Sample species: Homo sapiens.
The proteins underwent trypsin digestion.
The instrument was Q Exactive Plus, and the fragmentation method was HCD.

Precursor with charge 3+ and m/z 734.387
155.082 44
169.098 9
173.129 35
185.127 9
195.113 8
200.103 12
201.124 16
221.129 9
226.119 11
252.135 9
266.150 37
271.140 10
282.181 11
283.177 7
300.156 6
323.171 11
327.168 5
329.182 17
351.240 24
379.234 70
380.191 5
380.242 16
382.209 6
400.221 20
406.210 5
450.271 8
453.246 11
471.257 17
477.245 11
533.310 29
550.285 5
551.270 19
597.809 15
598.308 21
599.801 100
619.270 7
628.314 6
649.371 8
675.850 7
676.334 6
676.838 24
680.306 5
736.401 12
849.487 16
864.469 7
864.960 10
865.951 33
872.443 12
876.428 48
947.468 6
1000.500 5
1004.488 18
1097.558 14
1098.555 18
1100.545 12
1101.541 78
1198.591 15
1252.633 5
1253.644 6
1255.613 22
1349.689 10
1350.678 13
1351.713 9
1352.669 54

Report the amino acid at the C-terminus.
Arginine, R.

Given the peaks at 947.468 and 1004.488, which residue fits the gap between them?
With a residue mass of 57.021, glycine (G) matches the gap of 57.020.

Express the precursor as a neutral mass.
2200.139 Da, calculated as (m/z − 1.00728) × 3.

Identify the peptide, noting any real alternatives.
TVQAAPPALPGPPGAPVNMYSR[Label:13C(6)15N(4)]
Match confidence: 0.99

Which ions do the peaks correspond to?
[(155.082, "int. PG"), (169.098, "int. AP"), (173.129, "a2"), (185.127, "y1"), (195.113, "int. PP"), (200.103, "int. QA"), (201.124, "b2"), (226.119, "int. PGA"), (252.135, "int. PGP"), (266.150, "int. APP"), (271.140, "int. QAA"), (282.181, "int. PAL"), (323.171, "int. PPGA"), (329.182, "b3"), (379.234, "int. PPAL"), (382.209, "b4-H2O"), (400.221, "b4"), (406.210, "int. PGPPG"), (453.246, "b5-H2O"), (471.257, "b5"), (477.245, "int. PGPPGA"), (533.310, "int. PPALPG"), (551.270, "y10²⁺"), (599.801, "y11²⁺"), (628.314, "y12²⁺"), (676.838, "y13²⁺"), (680.306, "y5"), (736.401, "b8"), (849.487, "b9"), (865.951, "y17²⁺"), (876.428, "y7"), (947.468, "y8"), (1004.488, "y9"), (1101.541, "y10"), (1198.591, "y11"), (1255.613, "y12"), (1352.669, "y13")]